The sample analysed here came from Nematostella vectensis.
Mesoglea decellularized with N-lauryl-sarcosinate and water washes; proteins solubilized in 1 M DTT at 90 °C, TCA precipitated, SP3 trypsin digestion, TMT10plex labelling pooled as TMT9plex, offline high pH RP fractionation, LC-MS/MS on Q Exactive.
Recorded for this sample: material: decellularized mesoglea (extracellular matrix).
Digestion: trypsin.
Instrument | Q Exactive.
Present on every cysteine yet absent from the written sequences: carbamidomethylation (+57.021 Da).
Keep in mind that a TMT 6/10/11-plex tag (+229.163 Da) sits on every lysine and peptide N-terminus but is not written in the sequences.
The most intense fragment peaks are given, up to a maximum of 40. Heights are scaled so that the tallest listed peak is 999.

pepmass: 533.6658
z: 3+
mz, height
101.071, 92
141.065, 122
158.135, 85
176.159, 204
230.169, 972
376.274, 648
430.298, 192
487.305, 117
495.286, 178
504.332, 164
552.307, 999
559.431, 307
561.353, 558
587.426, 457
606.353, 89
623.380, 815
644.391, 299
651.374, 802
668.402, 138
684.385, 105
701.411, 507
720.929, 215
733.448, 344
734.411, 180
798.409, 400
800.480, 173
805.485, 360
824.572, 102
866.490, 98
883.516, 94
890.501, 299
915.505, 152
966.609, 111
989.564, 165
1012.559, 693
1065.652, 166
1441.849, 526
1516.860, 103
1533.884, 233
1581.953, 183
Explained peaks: 101.071 [immonium Q], 230.169 [whole tag], 376.274 [y1], 487.305 [y2-18], 559.431 [a1], 587.426 [b1], 915.505 [y6], 966.609 [b5], 1012.559 [y7]
ID: KPPANQEK, 95%
Chemical formula: C63[13C]12H126N15[15N]3O19
Precursor mass error: -0.3 ppm
Intensity explained: 29%
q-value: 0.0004
Protein: Eph LBD domain-containing protein (NEMVEDRAFT_v1g207152, A7S5K7)
Residues: 609-616
Protein's organism: Nematostella vectensis
Precursor neutral mass: 1597.976 Da